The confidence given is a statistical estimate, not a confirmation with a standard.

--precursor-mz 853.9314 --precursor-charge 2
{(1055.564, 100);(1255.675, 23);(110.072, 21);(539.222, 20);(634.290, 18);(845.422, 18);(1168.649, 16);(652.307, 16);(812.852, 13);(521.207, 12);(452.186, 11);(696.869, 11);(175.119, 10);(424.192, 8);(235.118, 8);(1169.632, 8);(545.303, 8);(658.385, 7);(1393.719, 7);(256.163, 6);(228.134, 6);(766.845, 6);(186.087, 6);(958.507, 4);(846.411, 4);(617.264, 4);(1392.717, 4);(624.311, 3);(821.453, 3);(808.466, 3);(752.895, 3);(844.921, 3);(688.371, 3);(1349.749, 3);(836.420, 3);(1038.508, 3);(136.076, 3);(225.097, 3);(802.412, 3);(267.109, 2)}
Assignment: NAEHSLPHYLGALER
Chance of being right: 99%
Alternatives: none in contention
Modified residues: none | Formula: C75H115N23O23 | Calculated mass: 1705.8536 Da | Mass error: -3.1 ppm | Matched intensity: 83% | Cleavages seen: 10 of 14 | Protein: Inactive glycosyltransferase 25 family member 3 (CERCAM, Q5T4B2) | Location: 41-55 | Organism: Homo sapiens | Neutral mass: 1705.848 Da | Residues the ladder does not order: N1-A2, G11-E14
Fragment assignments:
m/z 1055.564: y_9
m/z 1255.675: y_11
m/z 110.072: immonium H
m/z 539.222: b_5
m/z 634.290: b_6-H2O
m/z 845.422: precursor-NH3(2+)
m/z 1168.649: y_10
m/z 652.307: b_6
m/z 521.207: b_5-H2O
m/z 452.186: b_4
m/z 696.869: y_12(2+)
m/z 175.119: y_1
m/z 424.192: a_4
m/z 235.118: internal PH
m/z 545.303: y_5
m/z 658.385: y_6
m/z 186.087: b_2
m/z 958.507: y_8
m/z 1392.717: y_12
m/z 624.311: a_6
m/z 821.453: y_7
m/z 844.921: precursor-H2O(2+)
m/z 688.371: y_12-NH3(2+)
m/z 136.076: immonium Y
m/z 225.097: internal HS
m/z 267.109: internal EH

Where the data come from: The analysed material came from Homo sapiens. The sample: material: cultured cells; method: SILAC triplex (light, medium, heavy), Q Exactive HCD DDA; mixed cell types: embryonic stem cells, embryonic stem cell-derived MSC, bone marrow-derived MSC; extract: cytosolic protein fraction; fraction: 6. Enzyme used for proteolysis: trypsin. Fragmentation method: HCD.